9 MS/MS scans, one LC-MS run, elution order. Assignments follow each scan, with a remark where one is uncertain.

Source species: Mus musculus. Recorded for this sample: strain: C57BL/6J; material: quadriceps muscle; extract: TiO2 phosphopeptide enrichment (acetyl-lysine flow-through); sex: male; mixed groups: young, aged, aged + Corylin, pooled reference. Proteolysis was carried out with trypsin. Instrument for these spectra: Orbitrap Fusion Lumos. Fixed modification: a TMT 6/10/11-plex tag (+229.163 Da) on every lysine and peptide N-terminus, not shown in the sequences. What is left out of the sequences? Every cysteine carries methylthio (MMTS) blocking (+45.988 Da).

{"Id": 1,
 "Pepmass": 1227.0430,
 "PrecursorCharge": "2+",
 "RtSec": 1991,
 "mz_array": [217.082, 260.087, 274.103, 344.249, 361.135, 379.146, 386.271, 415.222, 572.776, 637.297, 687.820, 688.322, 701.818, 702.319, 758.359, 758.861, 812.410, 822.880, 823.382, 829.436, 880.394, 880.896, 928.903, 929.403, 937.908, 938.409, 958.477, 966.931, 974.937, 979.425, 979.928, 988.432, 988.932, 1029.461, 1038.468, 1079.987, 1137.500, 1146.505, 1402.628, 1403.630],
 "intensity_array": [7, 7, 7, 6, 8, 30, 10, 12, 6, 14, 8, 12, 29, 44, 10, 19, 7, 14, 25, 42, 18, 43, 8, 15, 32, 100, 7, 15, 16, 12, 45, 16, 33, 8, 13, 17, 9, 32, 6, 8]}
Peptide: RSGPSDEGEEEIEDDTVTN(deam)GS
Posterior probability: 0.80
Alternative assignments: RSGPSDEGEEEIEDDTVTNGS with an M+1 precursor (0.10)
Deamidation and a 13C precursor both add about 1 Da.
Assigned peaks, taking the likeliest candidate: {"y4": 379.146, "b1": 386.271, "b6": 829.436, "b7": 958.477, "b10²⁺": 637.297, "b11": 1402.628, "b11²⁺": 701.818, "b12²⁺": 758.359, "b13²⁺": 822.880, "b14²⁺": 880.394, "b15²⁺": 937.908, "b16²⁺": 988.432, "y3-H2O": 260.087, "y4-H2O": 361.135, "b6-NH3": 812.410, "b15-H2O²⁺": 928.903, "b15-NH3²⁺": 929.403, "b16-H2O²⁺": 979.425, "b17-NH3²⁺": 1029.461, "b19-NH3²⁺": 1137.500, "int. DT": 217.082, "int. TN(deam)G": 274.103, "b11²⁺ M+1": 702.319, "b13²⁺ M+1": 823.382, "b16²⁺ M+1": 988.932, "b11 M+1": 1403.630}

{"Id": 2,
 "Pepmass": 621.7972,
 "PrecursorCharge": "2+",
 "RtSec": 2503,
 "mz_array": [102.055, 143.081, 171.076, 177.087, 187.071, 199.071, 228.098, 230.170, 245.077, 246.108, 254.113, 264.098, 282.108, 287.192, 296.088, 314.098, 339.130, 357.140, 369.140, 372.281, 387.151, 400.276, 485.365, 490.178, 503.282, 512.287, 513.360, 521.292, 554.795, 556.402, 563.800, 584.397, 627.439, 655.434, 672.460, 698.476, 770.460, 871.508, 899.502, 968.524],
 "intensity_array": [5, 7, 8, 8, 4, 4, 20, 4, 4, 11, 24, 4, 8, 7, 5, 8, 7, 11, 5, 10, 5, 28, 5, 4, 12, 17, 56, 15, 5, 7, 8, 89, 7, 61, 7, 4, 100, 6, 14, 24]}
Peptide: GILAADES(ph)TG
Posterior probability: 0.95
Alternative assignments: none
Assigned peaks: {"y2": 177.087, "b1": 287.192, "b2": 400.276, "b3": 513.360, "b4": 584.397, "b5": 655.434, "b6": 770.460, "b7": 899.502, "y3-H3PO4": 246.108, "y5-H3PO4": 490.178, "b8-H3PO4": 968.524, "a2": 372.281, "a3": 485.365, "a4": 556.402, "a5": 627.439, "a7": 871.508, "int. AA": 143.081, "int. AD": 187.071, "int. DE": 245.077, "int. AADE": 387.151, "imm(E)": 102.055, "intact tag": 230.170}

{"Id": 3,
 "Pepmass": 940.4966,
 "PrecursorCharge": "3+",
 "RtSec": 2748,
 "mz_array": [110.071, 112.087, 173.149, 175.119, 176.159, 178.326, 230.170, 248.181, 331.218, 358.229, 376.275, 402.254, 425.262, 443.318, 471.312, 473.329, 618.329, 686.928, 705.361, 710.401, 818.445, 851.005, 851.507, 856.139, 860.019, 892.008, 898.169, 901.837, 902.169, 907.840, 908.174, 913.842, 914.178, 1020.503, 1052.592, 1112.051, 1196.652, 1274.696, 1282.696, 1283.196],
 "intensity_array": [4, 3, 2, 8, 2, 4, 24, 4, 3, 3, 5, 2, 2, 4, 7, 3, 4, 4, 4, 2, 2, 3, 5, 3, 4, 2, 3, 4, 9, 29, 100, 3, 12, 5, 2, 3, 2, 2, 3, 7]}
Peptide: TASESIS(ph)N(deam)LSEAGSVKKGER with an M+1 precursor
Posterior probability: 0.35
Alternative assignments: TASESISNLSEAGS(ph)VKKGER with an M+2 precursor (0.20); TASESISNLS(ph)EAGSVKKGER with an M+2 precursor (0.20); TASESIS(ph)NLSEAGSVKKGER with an M+2 precursor (0.15)
Assigned peaks, taking the likeliest candidate: {"y1": 175.119, "y12²⁺": 860.019, "b1": 331.218, "b2": 402.254, "b4": 618.329, "b5": 705.361, "b6": 818.445, "y12-H2O²⁺": 851.005, "imm(R-NH3)": 112.087, "intact tag": 230.170, "y12-H2O²⁺ M+1": 851.507}

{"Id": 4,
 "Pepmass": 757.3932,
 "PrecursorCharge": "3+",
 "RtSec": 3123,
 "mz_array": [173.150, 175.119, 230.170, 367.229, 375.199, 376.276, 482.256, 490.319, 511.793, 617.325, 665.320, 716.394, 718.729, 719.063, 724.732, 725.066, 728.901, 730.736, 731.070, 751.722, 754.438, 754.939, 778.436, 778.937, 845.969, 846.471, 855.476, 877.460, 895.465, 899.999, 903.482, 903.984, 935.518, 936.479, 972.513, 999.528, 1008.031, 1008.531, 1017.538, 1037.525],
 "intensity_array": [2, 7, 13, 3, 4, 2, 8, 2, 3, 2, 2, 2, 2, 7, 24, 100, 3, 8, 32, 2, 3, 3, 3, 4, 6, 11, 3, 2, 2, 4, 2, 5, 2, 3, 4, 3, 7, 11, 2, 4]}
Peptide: HDGGSKIT(ph)GYVIEAQ(deam)R
Posterior probability: 0.80
Alternative assignments: none
Assigned peaks: {"y1": 175.119, "y3": 375.199, "y5": 617.325, "y6": 716.394, "y8": 936.479, "b1": 367.229, "b2": 482.256, "y14-H3PO4²⁺": 845.969, "y15-H3PO4²⁺": 903.482, "b5-H2O": 665.320, "b6-H2O²⁺": 511.793, "b10-H3PO4²⁺": 728.901, "b11-H3PO4²⁺": 778.436, "precursor-H3PO4³⁺": 724.732, "precursor-NH3³⁺": 751.722, "intact tag": 230.170, "b11-H3PO4²⁺ M+1": 778.937, "y14-H3PO4²⁺ M+1": 846.471}

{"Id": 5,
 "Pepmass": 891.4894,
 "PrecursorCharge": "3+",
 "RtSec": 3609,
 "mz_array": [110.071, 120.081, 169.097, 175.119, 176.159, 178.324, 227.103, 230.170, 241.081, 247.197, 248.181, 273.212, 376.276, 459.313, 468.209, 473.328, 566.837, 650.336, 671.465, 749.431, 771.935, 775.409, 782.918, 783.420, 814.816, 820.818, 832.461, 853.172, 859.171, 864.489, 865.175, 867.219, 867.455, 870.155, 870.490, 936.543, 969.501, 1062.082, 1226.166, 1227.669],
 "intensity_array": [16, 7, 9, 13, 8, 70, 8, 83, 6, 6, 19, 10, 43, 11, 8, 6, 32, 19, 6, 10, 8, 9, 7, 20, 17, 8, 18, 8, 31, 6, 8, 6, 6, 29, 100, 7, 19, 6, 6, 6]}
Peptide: SHIQQLRVEEDVASDLVM(ox)K with an M+1 precursor
Posterior probability: 0.60
Alternative assignments: none
Assigned peaks: {"y1": 376.276, "b6": 936.543, "b11²⁺": 782.918, "b12²⁺": 832.461, "y2-CH4SO": 459.313, "y4-CH4SO": 671.465, "imm(H)": 110.071, "intact tag": 230.170, "b11²⁺ M+1": 783.420}

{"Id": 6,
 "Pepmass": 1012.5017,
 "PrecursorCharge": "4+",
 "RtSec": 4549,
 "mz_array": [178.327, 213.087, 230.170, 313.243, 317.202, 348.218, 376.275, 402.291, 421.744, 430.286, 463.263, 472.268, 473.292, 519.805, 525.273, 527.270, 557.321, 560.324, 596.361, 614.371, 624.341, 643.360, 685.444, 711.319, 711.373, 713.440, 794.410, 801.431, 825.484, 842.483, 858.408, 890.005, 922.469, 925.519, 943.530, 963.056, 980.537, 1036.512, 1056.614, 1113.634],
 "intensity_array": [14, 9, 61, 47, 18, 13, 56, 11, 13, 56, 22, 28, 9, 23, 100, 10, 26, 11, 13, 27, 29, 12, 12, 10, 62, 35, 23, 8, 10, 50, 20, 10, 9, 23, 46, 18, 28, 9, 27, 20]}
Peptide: SLPSVETLGCTSVICSDKTGTLTTNQM(ox)SVCK with an M+2 precursor
Posterior probability: 0.80
Alternative assignments: SLPSVETLGCTSVICSDKTGTLTTN(deam)QM(ox)SVCK with an M+1 precursor (0.05)
Deamidation and a 13C precursor both add about 1 Da.
Assigned peaks, taking the likeliest candidate: {"y1": 376.275, "y2": 525.273, "y3": 624.341, "y4": 711.373, "y5": 858.408, "b1": 317.202, "b2": 430.286, "b4": 614.371, "b5": 713.440, "b6": 842.483, "b7": 943.530, "b8": 1056.614, "b9": 1113.634, "y5-CH4SO": 794.410, "y6-CH4SO": 922.469, "y7-CH4SO": 1036.512, "b4-H2O": 596.361, "b7-H2O": 925.519, "a2": 402.291, "a5": 685.444, "int. DK": 473.292, "int. SDK": 560.324, "intact tag": 230.170}

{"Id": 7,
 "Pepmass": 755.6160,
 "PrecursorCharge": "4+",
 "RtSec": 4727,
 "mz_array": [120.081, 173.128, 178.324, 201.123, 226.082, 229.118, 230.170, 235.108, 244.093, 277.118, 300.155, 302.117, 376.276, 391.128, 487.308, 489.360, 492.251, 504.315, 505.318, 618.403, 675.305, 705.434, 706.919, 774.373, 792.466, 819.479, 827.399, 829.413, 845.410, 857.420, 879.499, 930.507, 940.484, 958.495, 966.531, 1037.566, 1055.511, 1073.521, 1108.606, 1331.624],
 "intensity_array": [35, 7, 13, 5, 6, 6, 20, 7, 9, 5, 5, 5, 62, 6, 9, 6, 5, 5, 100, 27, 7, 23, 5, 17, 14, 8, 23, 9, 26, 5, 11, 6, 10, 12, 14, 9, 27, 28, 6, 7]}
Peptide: LCY(ph)VALGFEQEMATAASSSSLEK
Posterior probability: 0.90
Alternative assignments: none
Assigned peaks: {"y1": 376.276, "y2": 505.318, "y3": 618.403, "y4": 705.434, "y5": 792.466, "y6": 879.499, "y7": 966.531, "y8": 1037.566, "y9": 1108.606, "b2": 492.251, "y2-H2O": 487.308, "int. SL-CO": 173.128, "int. SL": 201.123, "int. FE": 277.118, "imm(F)": 120.081, "intact tag": 230.170}

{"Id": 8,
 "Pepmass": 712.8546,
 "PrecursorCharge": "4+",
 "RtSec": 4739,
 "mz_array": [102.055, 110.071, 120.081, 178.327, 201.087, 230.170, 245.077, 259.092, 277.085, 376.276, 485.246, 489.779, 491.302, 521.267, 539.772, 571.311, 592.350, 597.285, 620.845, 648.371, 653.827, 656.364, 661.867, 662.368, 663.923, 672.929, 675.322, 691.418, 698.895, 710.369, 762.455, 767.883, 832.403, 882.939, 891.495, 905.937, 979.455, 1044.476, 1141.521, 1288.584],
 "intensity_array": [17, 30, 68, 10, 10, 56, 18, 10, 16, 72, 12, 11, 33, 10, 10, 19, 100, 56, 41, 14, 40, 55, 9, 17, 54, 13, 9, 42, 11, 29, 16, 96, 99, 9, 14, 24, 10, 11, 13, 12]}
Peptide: VRGEEYDDLLDEFM(ox)Q(deam)AVTDK
Posterior probability: 0.85
Alternative assignments: VRGEEYDDLLDEFM(ox)QAVTDK with an M+1 precursor (0.15)
Deamidation and a 13C precursor both add about 1 Da.
Assigned peaks, taking the likeliest candidate: {"y1": 376.276, "y2": 491.302, "y3": 592.350, "y4": 691.418, "y5": 762.455, "y6": 891.495, "b7²⁺": 539.772, "b8²⁺": 597.285, "b9²⁺": 653.827, "b10²⁺": 710.369, "b11²⁺": 767.883, "b12²⁺": 832.403, "b13²⁺": 905.937, "b14²⁺": 979.455, "int. Q(deam)A": 201.087, "int. DE": 245.077, "int. EE": 259.092, "int. M(ox)Q(deam)": 277.085, "imm(E)": 102.055, "imm(F)": 120.081, "intact tag": 230.170}

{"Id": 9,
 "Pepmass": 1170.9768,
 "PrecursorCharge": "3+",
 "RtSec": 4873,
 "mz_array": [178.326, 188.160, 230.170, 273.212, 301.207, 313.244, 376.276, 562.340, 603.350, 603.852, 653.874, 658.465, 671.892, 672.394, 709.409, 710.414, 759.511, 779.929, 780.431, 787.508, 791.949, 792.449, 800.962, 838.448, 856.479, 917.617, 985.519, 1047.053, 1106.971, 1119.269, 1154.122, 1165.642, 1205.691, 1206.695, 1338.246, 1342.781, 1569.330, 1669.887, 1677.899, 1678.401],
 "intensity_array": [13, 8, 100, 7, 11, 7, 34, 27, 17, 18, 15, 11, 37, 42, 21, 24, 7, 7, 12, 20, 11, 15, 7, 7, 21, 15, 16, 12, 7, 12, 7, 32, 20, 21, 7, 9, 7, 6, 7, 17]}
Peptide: AKELW(kyn)DTLYQLETDKFEFGEK
Posterior probability: 0.85
Alternative assignments: none
Assigned peaks: {"y1": 376.276, "y3": 562.340, "y4": 709.409, "y5": 838.448, "y6": 985.519, "y7": 1342.781, "y7²⁺": 671.892, "y9²⁺": 779.929, "b1": 301.207, "b2": 658.465, "b3": 787.508, "b6": 1205.691, "b6²⁺": 603.350, "b7²⁺": 653.874, "b8²⁺": 710.414, "b9²⁺": 791.949, "y10-H2O": 1669.887, "a1": 273.212, "a3": 759.511, "intact tag": 230.170, "b6²⁺ M+1": 603.852, "y7²⁺ M+1": 672.394, "y9²⁺ M+1": 780.431, "b9²⁺ M+1": 792.449, "b6 M+1": 1206.695}